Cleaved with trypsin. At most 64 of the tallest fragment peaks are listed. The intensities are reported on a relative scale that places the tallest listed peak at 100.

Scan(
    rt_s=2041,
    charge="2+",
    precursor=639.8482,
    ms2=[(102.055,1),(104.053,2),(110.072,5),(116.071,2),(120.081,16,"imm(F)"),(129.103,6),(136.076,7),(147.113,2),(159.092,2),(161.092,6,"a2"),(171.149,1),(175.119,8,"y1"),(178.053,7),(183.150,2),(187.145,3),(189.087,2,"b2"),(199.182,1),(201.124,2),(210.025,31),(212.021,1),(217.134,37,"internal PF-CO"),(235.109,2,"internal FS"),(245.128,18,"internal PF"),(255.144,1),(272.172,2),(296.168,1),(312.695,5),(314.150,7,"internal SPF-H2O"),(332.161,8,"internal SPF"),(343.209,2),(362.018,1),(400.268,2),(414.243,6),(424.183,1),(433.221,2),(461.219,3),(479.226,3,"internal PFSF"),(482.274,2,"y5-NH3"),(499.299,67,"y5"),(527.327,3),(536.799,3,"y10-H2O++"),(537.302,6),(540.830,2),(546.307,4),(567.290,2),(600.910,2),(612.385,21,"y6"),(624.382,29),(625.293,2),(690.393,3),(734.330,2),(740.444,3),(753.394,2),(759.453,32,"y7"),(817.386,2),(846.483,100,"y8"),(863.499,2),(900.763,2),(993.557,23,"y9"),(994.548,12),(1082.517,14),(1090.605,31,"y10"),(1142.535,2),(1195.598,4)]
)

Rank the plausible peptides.
TSPFSFLPGAVR
Probability: 0.99
Probable second peptide in the scan: IGQFHGLVDDIVPLAAPR, charge 3, m/z 640.02; its peaks: y2 (272.172), y3 (343.209), y4 (414.243), y5 (527.327), y6 (624.382)